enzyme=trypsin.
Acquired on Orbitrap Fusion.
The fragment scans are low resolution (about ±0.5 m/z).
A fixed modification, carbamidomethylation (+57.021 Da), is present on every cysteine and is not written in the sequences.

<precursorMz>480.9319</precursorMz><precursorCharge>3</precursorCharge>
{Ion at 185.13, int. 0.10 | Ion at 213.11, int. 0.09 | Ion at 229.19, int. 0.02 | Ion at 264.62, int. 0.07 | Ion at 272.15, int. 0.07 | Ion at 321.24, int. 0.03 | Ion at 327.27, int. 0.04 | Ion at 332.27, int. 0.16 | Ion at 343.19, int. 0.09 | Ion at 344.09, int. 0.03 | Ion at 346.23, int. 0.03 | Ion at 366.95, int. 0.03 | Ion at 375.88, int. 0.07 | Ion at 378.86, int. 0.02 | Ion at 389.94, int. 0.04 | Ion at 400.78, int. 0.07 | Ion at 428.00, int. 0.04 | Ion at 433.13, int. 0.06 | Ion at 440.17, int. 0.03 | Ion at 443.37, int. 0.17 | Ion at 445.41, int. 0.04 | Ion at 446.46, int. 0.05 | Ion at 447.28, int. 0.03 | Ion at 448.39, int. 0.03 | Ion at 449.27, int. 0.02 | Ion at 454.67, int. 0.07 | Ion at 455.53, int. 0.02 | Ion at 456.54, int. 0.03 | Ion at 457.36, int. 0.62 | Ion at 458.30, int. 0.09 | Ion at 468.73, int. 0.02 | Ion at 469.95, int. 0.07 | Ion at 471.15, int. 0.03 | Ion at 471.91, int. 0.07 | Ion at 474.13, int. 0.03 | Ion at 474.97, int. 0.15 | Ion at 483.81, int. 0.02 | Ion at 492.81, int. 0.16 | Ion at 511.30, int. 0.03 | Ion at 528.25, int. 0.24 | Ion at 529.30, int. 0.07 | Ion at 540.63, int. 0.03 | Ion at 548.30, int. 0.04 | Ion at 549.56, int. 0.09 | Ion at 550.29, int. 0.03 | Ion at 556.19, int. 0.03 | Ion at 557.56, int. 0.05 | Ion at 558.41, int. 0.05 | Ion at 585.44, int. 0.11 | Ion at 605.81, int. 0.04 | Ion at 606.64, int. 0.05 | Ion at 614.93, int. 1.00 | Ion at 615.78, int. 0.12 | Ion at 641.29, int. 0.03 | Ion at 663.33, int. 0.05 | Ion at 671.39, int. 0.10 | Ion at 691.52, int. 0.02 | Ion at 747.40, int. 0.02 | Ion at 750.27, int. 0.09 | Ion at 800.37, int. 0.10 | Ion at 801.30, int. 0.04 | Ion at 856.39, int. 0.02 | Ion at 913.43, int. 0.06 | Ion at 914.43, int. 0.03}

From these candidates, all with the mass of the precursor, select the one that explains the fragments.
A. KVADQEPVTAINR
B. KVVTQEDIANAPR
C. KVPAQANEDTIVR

B fits best. Matched b and y ions stand at 2 for A, 20 for B and 3 for C.

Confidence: confident
Labelled peaks:
  457.36 b8²⁺ or y4
  528.25 y5
  443.37 y8²⁺
  492.81 b9²⁺
  474.97 precursor-H2O³⁺
  585.44 b11²⁺
  800.37 b7
  343.19 y3
  549.56 b10²⁺ or y10-NH3²⁺
  529.30 y5 iso1
  272.15 y2
  400.78 b7²⁺
  913.43 b8
  801.30 b7 iso1
  327.27 b3
  321.24 y6²⁺
  914.43 b8 iso1
  440.17 y4-NH3
  641.29 y6
  378.86 y7²⁺